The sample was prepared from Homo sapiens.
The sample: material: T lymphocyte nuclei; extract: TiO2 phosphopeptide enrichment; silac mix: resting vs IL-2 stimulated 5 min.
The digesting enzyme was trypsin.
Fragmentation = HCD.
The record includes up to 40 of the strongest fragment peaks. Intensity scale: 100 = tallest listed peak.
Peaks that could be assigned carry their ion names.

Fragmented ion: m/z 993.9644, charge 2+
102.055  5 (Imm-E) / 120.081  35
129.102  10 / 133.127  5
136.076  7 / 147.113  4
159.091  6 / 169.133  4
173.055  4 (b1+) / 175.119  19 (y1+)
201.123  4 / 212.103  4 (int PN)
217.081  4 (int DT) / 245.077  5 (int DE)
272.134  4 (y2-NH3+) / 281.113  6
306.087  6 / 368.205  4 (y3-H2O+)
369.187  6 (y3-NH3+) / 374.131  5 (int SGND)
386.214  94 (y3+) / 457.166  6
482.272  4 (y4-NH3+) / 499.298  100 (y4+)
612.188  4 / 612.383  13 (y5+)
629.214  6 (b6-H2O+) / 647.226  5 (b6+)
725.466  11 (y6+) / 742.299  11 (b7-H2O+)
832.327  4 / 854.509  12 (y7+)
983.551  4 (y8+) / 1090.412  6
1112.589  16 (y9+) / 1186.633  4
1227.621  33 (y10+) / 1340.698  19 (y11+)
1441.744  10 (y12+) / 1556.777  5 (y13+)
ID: [Carbamyl]-ESGNDTIDEEELILPNR, probability 99%
Modified residues: carbamylation on the N-terminus
Share of listed intensity explained: 78%
Bonds covered: 13 of 16
Observed mass: 1985.914 Da
Order not shown by the fragments: S2-N4, P15-N16